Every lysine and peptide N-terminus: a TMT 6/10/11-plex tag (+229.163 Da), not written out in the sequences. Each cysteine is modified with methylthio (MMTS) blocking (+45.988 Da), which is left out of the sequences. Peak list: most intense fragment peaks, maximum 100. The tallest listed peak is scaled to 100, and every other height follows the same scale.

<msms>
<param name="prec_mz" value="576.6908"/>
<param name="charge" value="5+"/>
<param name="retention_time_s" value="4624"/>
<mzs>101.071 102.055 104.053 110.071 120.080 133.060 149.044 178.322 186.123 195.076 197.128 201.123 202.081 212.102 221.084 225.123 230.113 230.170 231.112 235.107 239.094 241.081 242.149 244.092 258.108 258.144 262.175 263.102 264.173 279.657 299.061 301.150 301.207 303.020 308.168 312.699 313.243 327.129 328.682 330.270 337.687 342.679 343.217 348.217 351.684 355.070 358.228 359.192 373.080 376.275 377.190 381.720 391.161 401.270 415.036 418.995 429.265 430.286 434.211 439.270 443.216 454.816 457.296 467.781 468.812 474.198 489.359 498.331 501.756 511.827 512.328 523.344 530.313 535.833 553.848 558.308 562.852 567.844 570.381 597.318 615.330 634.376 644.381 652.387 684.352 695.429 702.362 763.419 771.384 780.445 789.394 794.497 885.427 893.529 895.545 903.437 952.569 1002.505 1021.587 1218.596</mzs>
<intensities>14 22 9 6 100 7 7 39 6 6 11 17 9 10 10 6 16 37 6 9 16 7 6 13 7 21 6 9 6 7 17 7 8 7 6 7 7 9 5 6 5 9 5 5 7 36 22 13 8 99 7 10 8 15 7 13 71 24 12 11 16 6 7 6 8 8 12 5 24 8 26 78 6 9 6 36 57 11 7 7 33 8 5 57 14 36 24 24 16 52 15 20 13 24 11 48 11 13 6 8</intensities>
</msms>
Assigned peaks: 101.071 imm(Q); 102.055 imm(E); 104.053 imm(M); 120.080 imm(F); 202.081 internal-SN; 212.102 internal-QT-H2O; 230.113 internal-QT; 230.170 whole tag; 235.107 internal-FS; 242.149 internal-QI; 244.092 internal-DQ; 258.108 internal-QE; 262.175 y2++; 263.102 internal-FD; 301.150 internal-SNV; 301.207 b1; 358.228 b2; 376.275 y1; 381.720 y4-H2O++; 391.161 internal-FDQ; 401.270 a3; 429.265 b3; 523.344 y2; 530.313 a4; 558.308 b4; 597.318 b5-H2O; 615.330 b5; 634.376 y3-H2O; 652.387 y3; 684.352 b6-H2O; 702.362 b6; 763.419 y4-NH3; 771.384 b7-H2O; 780.445 y4; 789.394 b7; 885.427 b8-H2O; 893.529 y5; 903.437 b8; 1002.505 b9; 1021.587 y6; 1218.596 b11-H2O
Proposed sequence: AGAEGSSNVFSMFDQTQIQEFK - high
Formula: C121[13C]8H197N29[15N]2O41S | Share of listed intensity explained: 59% | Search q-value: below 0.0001 | Organism: Mus musculus | Measured neutral mass: 2878.418 Da

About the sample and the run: Species sampled: Mus musculus. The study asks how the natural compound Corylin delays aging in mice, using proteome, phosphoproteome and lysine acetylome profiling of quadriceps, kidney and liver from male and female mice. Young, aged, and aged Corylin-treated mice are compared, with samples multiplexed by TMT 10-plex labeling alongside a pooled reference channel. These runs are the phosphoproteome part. Digested with trypsin. The peptides were measured on Orbitrap Fusion Lumos.